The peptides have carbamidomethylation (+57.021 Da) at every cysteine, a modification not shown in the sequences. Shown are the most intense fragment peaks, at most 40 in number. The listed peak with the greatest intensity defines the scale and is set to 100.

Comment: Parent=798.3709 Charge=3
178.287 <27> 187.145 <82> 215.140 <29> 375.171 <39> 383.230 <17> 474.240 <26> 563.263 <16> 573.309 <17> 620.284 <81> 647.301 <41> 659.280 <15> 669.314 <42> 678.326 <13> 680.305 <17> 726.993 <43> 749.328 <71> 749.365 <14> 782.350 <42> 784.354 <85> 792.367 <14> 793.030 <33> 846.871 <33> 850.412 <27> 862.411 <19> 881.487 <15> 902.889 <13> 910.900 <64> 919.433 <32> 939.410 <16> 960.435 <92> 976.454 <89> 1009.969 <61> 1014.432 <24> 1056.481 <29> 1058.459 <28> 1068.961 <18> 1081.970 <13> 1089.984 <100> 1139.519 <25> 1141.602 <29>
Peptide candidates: {"TLCVVQEGFPTYGGLEGGAMER, carrying a sodium ion in place of a proton (+21.982 Da) at an undetermined site": "90%"}
Organism: Escherichia coli; Neutral mass: 2392.091 Da
Peaks accounted for: 1089.984 (y_20(2+)); 960.435 (y_18(2+)); 976.454 (y_10); 187.145 (a_2); 620.284 (y_6); 749.328 (y_7); 910.900 (y_17(2+)); 1009.969 (y_19(2+)); 726.993 (y_20(3+)); 669.314 (y_13(2+)); 375.171 (b_3); 846.871 (y_16(2+)); 919.433 (y_9); 215.140 (b_2); 1056.481 (b_9); 474.240 (b_4); 1139.519 (y_11); 862.411 (y_8); 573.309 (b_5); 563.263 (y_5); 792.367 (precursor-H2O(3+))

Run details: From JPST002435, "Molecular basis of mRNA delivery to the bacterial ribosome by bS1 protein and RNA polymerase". This sample is of Escherichia coli origin. Sample details: fraction: peptide SEC fraction 8. Proteolysis was carried out with trypsin. Measured on Orbitrap Fusion Lumos (HCD).